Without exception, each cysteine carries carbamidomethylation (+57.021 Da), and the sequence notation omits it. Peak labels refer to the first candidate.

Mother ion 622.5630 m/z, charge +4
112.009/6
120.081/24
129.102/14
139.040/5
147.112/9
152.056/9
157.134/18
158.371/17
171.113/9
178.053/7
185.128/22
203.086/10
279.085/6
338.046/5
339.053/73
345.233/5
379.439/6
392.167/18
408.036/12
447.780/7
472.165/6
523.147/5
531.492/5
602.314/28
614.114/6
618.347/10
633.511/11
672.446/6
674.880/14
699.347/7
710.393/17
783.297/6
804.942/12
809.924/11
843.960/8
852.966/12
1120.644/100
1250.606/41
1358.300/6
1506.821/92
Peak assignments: 120.08 [F immonium], 129.10 [y1-H2O], 147.11 [y1], 157.13 [int(AL-CO)], 185.13 [int(AL)], 279.09 [b2], 392.17 [b3], 447.78 [y7^2], 618.35 [y10^2], 674.88 [y11^2], 699.35 [y18^3], 710.39 [y12^2], 783.30 [b6], 843.96 [y15-H2O^2], 852.97 [y15^2], 1120.64 [y9], 1506.82 [y13]
Peptide: M[Oxidation]MLFDEPTSALDPELRHEVLK
How sure: uncertain, 60%
Close rivals: MM[Oxidation]LFDEPTSALDPELRHEVLK (outside chance, 35%)
The fragments leave the site open.
From protein: Glutamine transport ATP-binding protein GlnQ (glnQ, P10346) | Protein positions: 157-177 | Protein's organism: Escherichia coli | Neutral mass: 2486.223 Da

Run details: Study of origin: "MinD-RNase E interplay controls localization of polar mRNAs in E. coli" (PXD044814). Sampled organism(s): Escherichia coli. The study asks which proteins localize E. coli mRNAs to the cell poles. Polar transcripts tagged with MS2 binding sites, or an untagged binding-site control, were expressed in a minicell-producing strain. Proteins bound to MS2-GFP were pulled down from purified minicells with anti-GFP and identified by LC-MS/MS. Sample conditions: strain: chi1488 (minicell-producing); material: minicells (cell poles); extract: anti-GFP pull-down of MS2-GFP-bound RNA, on-bead tryptic digest. Digestion was done with trypsin. Recorded on Q Exactive Plus. The software merged each recognised isotope cluster into one peak at charge 1.